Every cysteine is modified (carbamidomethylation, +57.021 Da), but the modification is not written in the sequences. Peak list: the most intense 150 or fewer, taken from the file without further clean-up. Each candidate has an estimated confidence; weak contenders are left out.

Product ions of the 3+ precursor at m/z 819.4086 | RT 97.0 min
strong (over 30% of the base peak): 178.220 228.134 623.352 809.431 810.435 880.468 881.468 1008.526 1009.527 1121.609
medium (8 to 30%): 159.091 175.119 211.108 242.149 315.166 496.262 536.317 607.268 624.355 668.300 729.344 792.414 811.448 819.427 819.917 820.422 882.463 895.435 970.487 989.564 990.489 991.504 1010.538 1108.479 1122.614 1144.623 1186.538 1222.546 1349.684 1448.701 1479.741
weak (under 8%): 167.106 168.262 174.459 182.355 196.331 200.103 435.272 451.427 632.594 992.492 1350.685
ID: VQSYEK[+114.0429]EEDLLQAWSTFIR (very strong)
Formula: C110H166N28O36; Calculated monoisotopic mass: 2455.2020 Da; Precursor error: +0.8 ppm; Explained intensity: 71%; Bonds covered: 11 of 18; Protein: DNA polymerase delta catalytic subunit (POLD1, P28340); Residues: 368-386; Observed mass: 2455.204 Da
Peak assignments:
imm(W) 159.09
y_1+ 175.12
int(QA) 200.10
b_2-NH3+ 211.11
b_2+ 228.13
int(LQ) 242.15
b_3+ 315.17
y_3+ 435.27
y_4+ 536.32
b_5+ 607.27
y_5+ 623.35
y_5+ iso1 624.36
b_10++ 668.30
y_6-NH3+ 792.41
y_6+ 809.43
y_6+ iso1 810.44
y_7+ 880.47
y_7+ iso1 881.47
y_8-NH3+ 991.50
y_8+ 1008.53
y_8+ iso1 1009.53
y_8+ iso2 1010.54
y_9+ 1121.61
y_9+ iso1 1122.61
b_11+ 1448.70

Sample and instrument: Organism: Homo sapiens. Sample conditions: strain: HEK293T; material: cells; genotype: mysterin RING finger mutant (H4014N) overexpression; extract: K-ε-GG ubiquitin remnant peptide enrichment. The digesting enzyme was trypsin. Acquisition details: instrument Orbitrap Fusion Lumos, fragmentation HCD.